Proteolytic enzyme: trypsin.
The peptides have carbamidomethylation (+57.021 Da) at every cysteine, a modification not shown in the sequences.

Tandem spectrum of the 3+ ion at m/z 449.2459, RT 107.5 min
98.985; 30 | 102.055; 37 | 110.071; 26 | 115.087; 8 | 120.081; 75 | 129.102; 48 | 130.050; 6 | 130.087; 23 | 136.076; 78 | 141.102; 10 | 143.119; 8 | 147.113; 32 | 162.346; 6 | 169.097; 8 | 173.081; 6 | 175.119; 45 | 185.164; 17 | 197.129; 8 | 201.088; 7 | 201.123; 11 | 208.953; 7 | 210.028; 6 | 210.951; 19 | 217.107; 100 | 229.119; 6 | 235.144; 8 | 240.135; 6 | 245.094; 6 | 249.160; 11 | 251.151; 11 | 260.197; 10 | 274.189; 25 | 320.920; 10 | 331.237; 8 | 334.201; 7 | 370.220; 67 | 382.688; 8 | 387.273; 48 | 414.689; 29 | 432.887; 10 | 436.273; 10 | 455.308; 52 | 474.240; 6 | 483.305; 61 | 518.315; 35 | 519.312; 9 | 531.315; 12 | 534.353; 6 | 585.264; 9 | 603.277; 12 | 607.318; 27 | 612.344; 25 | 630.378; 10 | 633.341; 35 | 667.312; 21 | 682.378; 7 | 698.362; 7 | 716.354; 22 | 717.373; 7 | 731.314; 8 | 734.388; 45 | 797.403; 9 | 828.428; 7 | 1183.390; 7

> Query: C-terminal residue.
It is arginine (R).

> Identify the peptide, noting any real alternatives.
RVNIETDMLVR
Posterior probability: 99%

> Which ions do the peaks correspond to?
* 175.12 = y_1
* 274.19 = y_2
* 387.27 = y_3
* 518.32 = y_4
* 633.34 = y_5
* 734.39 = y_6
* 370.22 = b_3
* 483.31 = b_4
* 612.34 = b_5
* 828.43 = b_7
* 251.15 = y_4-NH3^2
* 717.37 = y_6-NH3
* 455.31 = a_4
* 102.06 = imm E

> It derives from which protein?
Riboflavin synthase (ribE, A0AAE7DTT9, Helicobacter pylori), residues 168 to 178; it is shared, with other genes numbering 16.

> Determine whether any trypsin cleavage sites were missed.
1 altogether: after R1.

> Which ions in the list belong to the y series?
y1, y2, y3, y4, y5 and y6.

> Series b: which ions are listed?
b3, b4, b5 and b7.